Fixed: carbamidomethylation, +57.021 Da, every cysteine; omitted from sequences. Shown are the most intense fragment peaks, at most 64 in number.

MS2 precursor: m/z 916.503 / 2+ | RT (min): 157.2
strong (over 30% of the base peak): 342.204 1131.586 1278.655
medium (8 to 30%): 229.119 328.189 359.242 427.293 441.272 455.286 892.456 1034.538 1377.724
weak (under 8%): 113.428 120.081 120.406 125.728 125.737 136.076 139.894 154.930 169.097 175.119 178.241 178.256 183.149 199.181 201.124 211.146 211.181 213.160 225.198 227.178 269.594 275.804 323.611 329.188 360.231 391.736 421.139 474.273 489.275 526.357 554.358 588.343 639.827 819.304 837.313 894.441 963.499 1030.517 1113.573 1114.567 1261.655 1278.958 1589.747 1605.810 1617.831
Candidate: LLDIVFPAASTMVDIAR (secure, 99%)
PTMs: none
Elemental formula: C83H138N20O24S
Share of listed intensity explained: 77%
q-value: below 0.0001
Protein match: T-complex protein 1 subunit eta (cct-7, Q9TZS5)
Location: 68-84
Taxon: Caenorhabditis elegans
Neutral mass: 1830.991 Da
Stretches of unproven order: S10-V13, I15-A16
Assigned peaks: 1131.586 y11, 342.204 b3, 1278.655 y12, 1377.724 y13, 359.242 y3, 441.272 internal LDIV, 427.293 a4, 328.189 internal DIV, 892.456 y8, 229.119 internal LD, 455.286 b4, 1034.538 y10, 963.499 y9, 213.160 internal IV, 201.124 internal LD-CO, 199.181 a2, 554.358 b5, 474.273 y4, 175.119 y1, 360.231 internal IVF, 1114.567 y11-NH3, 1605.810 y15, 639.827 y12²⁺, 227.178 b2, 1113.573 y11-H2O, 169.097 internal PA, 120.081 Imm-F

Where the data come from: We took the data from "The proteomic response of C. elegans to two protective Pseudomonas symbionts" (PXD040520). Origin (species): Caenorhabditis elegans. Experimental condition: material: whole body; genotype: wild type; treatment: Escherichia coli OP50 (control); time: 12 h post L4 (young adult); medium: peptone-free medium plates. Proteolysis was carried out with trypsin. Spectra from Orbitrap Fusion Lumos, fragmentation method HCD.